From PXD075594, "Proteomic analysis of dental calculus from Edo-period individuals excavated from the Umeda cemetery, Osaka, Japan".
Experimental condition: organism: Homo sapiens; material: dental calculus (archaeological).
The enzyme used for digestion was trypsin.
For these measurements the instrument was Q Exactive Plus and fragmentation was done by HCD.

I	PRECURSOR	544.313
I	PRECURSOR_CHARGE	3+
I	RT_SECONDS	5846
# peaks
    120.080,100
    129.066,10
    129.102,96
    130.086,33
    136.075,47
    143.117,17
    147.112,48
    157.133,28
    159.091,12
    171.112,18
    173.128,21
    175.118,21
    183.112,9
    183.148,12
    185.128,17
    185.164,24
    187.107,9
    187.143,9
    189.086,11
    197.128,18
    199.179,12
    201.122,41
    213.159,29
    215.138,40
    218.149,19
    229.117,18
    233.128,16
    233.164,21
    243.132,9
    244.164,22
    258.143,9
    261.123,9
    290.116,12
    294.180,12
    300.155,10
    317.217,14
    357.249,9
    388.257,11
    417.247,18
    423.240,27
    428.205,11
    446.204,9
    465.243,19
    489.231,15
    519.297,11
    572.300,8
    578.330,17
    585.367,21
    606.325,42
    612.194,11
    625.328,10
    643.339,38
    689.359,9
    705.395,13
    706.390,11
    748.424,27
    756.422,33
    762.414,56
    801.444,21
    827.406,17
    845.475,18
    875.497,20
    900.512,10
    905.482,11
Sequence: SKLGAN[+0.9840]AILGVSMAVAK 95%
Formula: C71H127N19O22S | Cleavages seen: 11 of 16 | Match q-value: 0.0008 | Order not shown by the fragments: S1-N6
Ions assigned: y1-H2O at 129.102, y8 at 762.414, y1 at 147.112, y6 at 606.325, y2-NH3 at 201.122, b7 at 643.339, b8 at 756.422, y1-NH3 at 130.086, y9 at 875.497, y2 at 218.149, y3 at 317.217, y7 at 705.395, internal SMA at 290.116, y4 at 388.257, y5 at 519.297, b7-H2O at 625.328, internal N[+0.9840]AI at 300.155, b6 at 572.300